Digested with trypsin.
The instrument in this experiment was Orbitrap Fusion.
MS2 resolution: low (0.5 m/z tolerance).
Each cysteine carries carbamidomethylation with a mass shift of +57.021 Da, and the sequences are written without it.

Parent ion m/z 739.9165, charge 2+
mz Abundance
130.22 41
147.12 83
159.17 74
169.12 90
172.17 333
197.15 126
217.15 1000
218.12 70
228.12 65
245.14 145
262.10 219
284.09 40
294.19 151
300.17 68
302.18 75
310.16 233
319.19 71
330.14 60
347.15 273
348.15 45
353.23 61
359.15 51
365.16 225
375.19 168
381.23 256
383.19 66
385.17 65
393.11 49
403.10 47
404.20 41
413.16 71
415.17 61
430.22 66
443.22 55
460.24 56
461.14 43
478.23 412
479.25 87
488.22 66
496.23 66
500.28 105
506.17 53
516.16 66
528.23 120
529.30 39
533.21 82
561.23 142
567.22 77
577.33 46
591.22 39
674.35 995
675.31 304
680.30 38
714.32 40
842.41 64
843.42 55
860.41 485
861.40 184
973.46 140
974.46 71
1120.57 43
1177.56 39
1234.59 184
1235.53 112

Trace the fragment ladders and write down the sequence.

The neutral mass is 1477.818 Da for the 2+ precursor at m/z 739.9165.

y-ion ladder, read starting at the C-terminus, from H2O plus a proton (19.018):
y1 147.12: +128.10 = K/Q
y2 294.19: +147.07 = F
y3 365.16: +70.97 = A
y4 478.23: +113.07 = L/I
y5 577.33: +99.10 = V
y6 674.35: +97.02 = P
y7 860.41: +186.06 = W
y8 973.46: +113.05 = L/I
y9 1120.57: +147.11 = F
y10 1177.56: +56.99 = G
y11 1234.59: +57.03 = G
Beyond the last y ion, up to the whole peptide (MH+): 244.24 = possibly D + E, or F + P, or L/I + M, or M(+15.99) + P

Beginning at a proton (1.007), read the b ions from the N-terminus:
b2 245.14: +244.13 = possibly D + E, or F + P, or L/I + M, or M(+15.99) + P
b3 302.18: +57.04 = G
b4 359.15: +56.97 = G
b5 506.17: +147.02 = F

So far the sequence reads (244.13 Da)GGFLWPVLAF(K/Q), with masses in place of the unread parts. Any L could be I.

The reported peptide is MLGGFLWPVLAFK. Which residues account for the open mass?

244.13 Da is ML, whose residues add up to 244.125.
The whole peptide comes to 1477.816 Da, against 1477.818 measured.

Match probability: 99%
Identified fragments:
mz,ion
147.12,y1 +K
294.19,y2 +F
365.16,y3 +A
478.23,y4 +L
577.33,y5 +V
674.35,y6 +P
860.41,y7 +W
973.46,y8 +L
1120.57,y9 +F
561.23,y9++
1177.56,y10 +G
1234.59,y11 +G
245.14,b2 +ML
302.18,b3 +G
359.15,b4 +G
506.17,b5 +F
347.15,y3-H2O
460.24,y4-H2O
842.41,y7-H2O
284.09,b3-H2O
488.22,b5-H2O
217.15,a2
591.22,a6
159.17,imm W
479.25,y4 isotope
675.31,y6 isotope
861.40,y7 isotope
974.46,y8 isotope
1235.53,y11 isotope